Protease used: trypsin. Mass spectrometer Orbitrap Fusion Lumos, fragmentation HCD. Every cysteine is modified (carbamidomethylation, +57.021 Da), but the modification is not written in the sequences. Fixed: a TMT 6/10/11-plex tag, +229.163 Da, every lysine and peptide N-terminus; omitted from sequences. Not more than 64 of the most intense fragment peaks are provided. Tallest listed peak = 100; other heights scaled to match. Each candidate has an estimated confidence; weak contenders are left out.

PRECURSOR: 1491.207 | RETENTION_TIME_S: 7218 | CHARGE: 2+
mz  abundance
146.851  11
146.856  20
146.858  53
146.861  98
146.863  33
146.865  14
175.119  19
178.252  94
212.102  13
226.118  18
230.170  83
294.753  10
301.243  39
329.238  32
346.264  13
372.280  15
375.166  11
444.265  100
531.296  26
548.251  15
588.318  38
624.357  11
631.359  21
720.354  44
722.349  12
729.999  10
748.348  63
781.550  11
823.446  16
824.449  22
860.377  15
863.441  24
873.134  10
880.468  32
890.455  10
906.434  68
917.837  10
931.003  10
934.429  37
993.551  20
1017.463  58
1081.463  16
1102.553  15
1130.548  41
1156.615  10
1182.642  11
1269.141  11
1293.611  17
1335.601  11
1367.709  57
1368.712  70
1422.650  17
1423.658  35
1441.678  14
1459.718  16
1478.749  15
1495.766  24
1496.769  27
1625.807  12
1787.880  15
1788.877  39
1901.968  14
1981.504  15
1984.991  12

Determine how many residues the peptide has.
It contains 22 residues.

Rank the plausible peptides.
{"VDSGCWM(ox)IYEQPNYLGPQYFLR": "99%"}

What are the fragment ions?
175.12 [y1]; 230.17 [whole tag]; 301.24 [a1]; 329.24 [b1]; 375.17 [PNY internal]; 444.27 [b2]; 531.30 [b3]; 588.32 [b4]; 720.35 [a5]; 748.35 [b5]; 823.45 [y6]; 863.44 [y7-NH3]; 880.47 [y7]; 906.43 [a6]; 934.43 [b6]; 993.55 [y8]; 1017.46 [b7-CH4SO]; 1081.46 [b7]; 1130.55 [b8-CH4SO]; 1156.62 [y9]; 1293.61 [b9-CH4SO]; 1367.71 [y11]; 1368.71 [y11 13C]; 1422.65 [b10-CH4SO]; 1478.75 [y12-NH3]; 1495.77 [y12]; 1496.77 [y12 13C]; 1787.88 [y14]

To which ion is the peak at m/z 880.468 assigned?
The signal at m/z 880.468 is annotated y7: the last 7 residues (GPQYFLR), charge 1+.

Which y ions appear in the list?
y1, y6, y7, y8, y9, y11, y12 and y14.